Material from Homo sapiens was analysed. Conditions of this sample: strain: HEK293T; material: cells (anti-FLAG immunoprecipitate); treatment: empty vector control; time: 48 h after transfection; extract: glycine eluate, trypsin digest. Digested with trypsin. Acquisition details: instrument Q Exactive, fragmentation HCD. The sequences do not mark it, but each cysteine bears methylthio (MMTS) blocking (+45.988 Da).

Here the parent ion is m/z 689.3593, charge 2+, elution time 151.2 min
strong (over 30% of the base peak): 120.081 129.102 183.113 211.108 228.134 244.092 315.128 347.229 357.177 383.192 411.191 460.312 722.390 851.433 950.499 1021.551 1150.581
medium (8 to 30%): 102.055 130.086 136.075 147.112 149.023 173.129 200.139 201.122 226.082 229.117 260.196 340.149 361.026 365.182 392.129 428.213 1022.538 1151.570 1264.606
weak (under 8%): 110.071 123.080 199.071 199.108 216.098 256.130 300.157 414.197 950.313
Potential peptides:
- INEAVECLLSLK [0.99]
Modified residues: only the fixed ones
Elemental formula: C59H104N14O19S2
Protein match: Bifunctional glutamate/proline--tRNA ligase (EPRS1, P07814)
Species: Homo sapiens
Residues whose order the peaks leave open: I1-N2, C7-L8
Assigned peaks:
imm(E) 102.06
y1-H2O 129.10
y1-NH3 130.09
y1 147.11
internal LS-CO 173.13
internal LS-H2O 183.11
a2 200.14
internal LS 201.12
b2-NH3 211.11
internal NE-CO 216.10
internal NE-H2O 226.08
b2 228.13
internal VE 229.12
internal NE 244.09
y2 260.20
internal EAV 300.16
internal NEA 315.13
b3-NH3 340.15
y3 347.23
b3 357.18
internal ECL 392.13
b4-NH3 411.19
internal NEAV 414.20
b4 428.21
y4 460.31
y6 722.39
y7 851.43
y8 950.50
y9 1021.55
y10 1150.58